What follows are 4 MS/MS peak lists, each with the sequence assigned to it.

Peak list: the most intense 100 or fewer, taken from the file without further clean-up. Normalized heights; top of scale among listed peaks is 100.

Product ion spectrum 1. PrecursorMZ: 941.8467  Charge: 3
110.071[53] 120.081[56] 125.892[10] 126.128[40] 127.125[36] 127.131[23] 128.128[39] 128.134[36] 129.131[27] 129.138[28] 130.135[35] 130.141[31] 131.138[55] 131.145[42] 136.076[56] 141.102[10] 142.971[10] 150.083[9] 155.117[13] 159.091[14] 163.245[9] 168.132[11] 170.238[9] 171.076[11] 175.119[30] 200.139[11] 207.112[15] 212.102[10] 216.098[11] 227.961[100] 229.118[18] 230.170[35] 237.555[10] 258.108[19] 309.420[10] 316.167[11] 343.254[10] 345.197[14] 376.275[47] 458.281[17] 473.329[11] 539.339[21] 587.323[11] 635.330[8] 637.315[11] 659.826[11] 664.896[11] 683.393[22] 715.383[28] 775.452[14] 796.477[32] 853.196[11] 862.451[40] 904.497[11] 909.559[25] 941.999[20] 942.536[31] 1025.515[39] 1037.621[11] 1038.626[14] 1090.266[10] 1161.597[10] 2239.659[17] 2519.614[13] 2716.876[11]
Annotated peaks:
136.076 → immonium Y
131.138 → tag reporter
376.275 → y1
131.145 → tag reporter
126.128 → tag reporter
128.128 → tag reporter
128.134 → tag reporter
127.125 → tag reporter
230.170 → whole tag
130.135 → tag reporter
796.477 → b5
130.141 → tag reporter
129.138 → tag reporter
129.131 → tag reporter
909.559 → b6
127.131 → tag reporter
683.393 → b4
539.339 → y2
458.281 → b2
1037.621 → b7
343.254 → b1
Match: [+229.1629]-IDPQLIQVGDEYLNLEQSYK[+229.1629], highly likely, 90%
Calculated monoisotopic mass: 2822.5108 Da | Explained intensity: 45% | Bond coverage: 8 of 19 | Taxon: Drosophila melanogaster | Residues the ladder does not order: P3-Q4, V8-S18

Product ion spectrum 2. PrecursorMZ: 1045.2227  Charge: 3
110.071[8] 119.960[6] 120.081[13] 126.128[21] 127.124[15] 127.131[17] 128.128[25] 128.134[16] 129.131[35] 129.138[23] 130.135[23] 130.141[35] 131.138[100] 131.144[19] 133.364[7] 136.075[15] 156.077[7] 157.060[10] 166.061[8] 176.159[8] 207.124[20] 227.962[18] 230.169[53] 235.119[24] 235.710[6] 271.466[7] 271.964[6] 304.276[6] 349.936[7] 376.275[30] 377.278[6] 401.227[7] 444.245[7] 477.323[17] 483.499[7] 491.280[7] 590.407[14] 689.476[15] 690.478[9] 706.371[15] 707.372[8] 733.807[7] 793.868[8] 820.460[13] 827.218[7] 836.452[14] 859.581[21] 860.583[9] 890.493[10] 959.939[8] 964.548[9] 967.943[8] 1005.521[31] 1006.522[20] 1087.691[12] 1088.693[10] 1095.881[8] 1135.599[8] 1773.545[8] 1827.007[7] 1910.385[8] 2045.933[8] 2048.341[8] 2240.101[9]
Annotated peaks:
131.138 → tag reporter
230.169 → whole tag
129.131 → tag reporter
130.141 → tag reporter
1005.521 → b7
376.275 → y1
128.128 → tag reporter
130.135 → tag reporter
129.138 → tag reporter
859.581 → y6
126.128 → tag reporter
1006.522 → b7 13C
131.144 → tag reporter
127.131 → tag reporter
477.323 → y2
128.134 → tag reporter
136.075 → immonium Y
127.124 → tag reporter
706.371 → b4
689.476 → y4
590.407 → y3
120.081 → immonium F
1087.691 → y8
890.493 → b6
1088.693 → y8 13C
860.583 → y6 13C
690.478 → y4 13C
707.372 → b4 13C
110.071 → immonium H
491.280 → b2
377.278 → y1 13C
Match: [+229.1629]-FNQSLADYSSNENPHIIDGIVLTK[+229.1629], highly likely, 90%
Calculated monoisotopic mass: 3132.6497 Da | Explained intensity: 69% | Bond coverage: 10 of 23 | Taxon: Drosophila melanogaster | Residues the ladder does not order: F1-N2, Q3-S4, L5-A6, Y8-I16, I17-D18, G19-I20

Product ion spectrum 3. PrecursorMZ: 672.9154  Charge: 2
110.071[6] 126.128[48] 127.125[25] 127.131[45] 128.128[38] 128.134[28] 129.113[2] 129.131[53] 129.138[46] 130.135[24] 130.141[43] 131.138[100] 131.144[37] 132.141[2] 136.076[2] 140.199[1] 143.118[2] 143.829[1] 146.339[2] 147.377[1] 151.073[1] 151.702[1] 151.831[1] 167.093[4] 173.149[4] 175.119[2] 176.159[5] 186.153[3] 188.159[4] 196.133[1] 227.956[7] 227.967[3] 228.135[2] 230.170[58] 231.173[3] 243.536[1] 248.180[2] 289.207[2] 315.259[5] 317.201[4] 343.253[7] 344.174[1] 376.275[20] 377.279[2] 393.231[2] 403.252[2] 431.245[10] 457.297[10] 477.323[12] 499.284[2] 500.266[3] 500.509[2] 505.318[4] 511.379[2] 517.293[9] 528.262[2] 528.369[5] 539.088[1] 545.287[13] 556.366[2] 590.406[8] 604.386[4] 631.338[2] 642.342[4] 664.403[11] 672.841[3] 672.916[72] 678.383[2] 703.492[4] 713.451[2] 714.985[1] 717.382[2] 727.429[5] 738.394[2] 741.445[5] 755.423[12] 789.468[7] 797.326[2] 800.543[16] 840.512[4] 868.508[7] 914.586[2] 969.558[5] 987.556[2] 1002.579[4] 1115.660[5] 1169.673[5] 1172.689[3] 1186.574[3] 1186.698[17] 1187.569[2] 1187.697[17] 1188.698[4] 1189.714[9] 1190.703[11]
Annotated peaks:
131.138 → tag reporter
672.916 → parent²⁺
230.170 → whole tag
129.131 → tag reporter
126.128 → tag reporter
129.138 → tag reporter
127.131 → tag reporter
130.141 → tag reporter
128.128 → tag reporter
131.144 → tag reporter
128.134 → tag reporter
127.125 → tag reporter
130.135 → tag reporter
376.275 → y1
800.543 → y5
545.287 → b3
755.423 → b5
477.323 → y2
664.403 → parent-NH3²⁺
431.245 → b2
517.293 → a3
590.406 → y3
868.508 → b6
969.558 → b7
727.429 → a5
317.201 → b1
840.512 → a6
703.492 → y4
642.342 → b4
231.173 → whole tag 13C
289.207 → a1
132.141 → tag reporter 13C
738.394 → b5-NH3
914.586 → y6
377.279 → y1 13C
403.252 → a2
528.262 → b3-NH3
Match: [+229.1629]-SNNPLLTK[+229.1629], almost certain, 99%
Calculated monoisotopic mass: 1343.8178 Da | Explained intensity: 78% | Bond coverage: 7 of 7 | Taxon: Drosophila melanogaster | Residues the ladder does not order: none

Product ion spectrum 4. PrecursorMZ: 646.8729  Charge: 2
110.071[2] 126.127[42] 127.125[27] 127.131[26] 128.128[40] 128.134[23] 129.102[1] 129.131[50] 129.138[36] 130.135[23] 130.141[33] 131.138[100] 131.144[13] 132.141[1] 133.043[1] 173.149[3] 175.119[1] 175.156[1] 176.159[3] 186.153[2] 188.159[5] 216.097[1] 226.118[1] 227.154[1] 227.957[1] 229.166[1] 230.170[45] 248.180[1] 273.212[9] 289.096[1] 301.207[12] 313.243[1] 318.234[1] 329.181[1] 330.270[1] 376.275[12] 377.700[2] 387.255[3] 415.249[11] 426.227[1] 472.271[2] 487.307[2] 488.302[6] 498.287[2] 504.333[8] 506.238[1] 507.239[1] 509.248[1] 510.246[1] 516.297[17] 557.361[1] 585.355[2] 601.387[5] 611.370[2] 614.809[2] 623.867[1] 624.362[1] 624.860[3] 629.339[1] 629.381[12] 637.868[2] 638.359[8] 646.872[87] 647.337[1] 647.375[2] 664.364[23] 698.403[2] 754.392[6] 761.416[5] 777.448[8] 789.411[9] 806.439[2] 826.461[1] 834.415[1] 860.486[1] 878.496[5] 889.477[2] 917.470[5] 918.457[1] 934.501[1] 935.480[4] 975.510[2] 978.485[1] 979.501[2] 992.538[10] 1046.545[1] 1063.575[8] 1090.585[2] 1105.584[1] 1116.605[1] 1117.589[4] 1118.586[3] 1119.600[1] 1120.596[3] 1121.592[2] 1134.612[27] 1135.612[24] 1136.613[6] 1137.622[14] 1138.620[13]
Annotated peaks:
131.138 → tag reporter
646.872 → parent²⁺
129.131 → tag reporter
230.170 → whole tag
126.127 → tag reporter
128.128 → tag reporter
129.138 → tag reporter
130.141 → tag reporter
127.125 → tag reporter
127.131 → tag reporter
128.134 → tag reporter
664.364 → y3
130.135 → tag reporter
516.297 → b3
131.144 → tag reporter
629.381 → b4
301.207 → b1
376.275 → y1
415.249 → b2
992.538 → y6
789.411 → b5
273.212 → a1
504.333 → y2
638.359 → parent-NH3²⁺
777.448 → y4
488.302 → a3
878.496 → y5
601.387 → a4
917.470 → b6
761.416 → a5
387.255 → a2
498.287 → b3-H2O
889.477 → a6
637.868 → parent-H2O²⁺
975.510 → y6-NH3
487.307 → y2-NH3
647.375 → parent²⁺ 13C
611.370 → b4-H2O
133.043 → immonium C(cam)
289.096 → internal C[+57.0215]Q
132.141 → tag reporter 13C
329.181 → internal NTI
860.486 → y5-H2O
216.097 → internal NT
Match: [+229.1629]-ANTIC[+57.0215]QK[+229.1629], almost certain, 99%
Calculated monoisotopic mass: 1291.7324 Da | Explained intensity: 80% | Bond coverage: 6 of 6 | Taxon: Drosophila melanogaster | Residues the ladder does not order: none

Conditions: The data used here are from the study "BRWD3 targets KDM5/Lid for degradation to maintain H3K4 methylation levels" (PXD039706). Sample from Drosophila melanogaster. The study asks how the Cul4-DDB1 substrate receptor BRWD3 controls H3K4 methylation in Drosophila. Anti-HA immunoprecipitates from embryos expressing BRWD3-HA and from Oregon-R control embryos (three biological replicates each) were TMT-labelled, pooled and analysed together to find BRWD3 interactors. The sample: material: embryos; time: 18-24 h after egg laying; extract: anti-HA immunoprecipitation; mixed conditions: BRWD3-HA IP and Oregon-R control IP, 3 replicates each. Cleavage enzyme: trypsin. Setup: Orbitrap Fusion, HCD.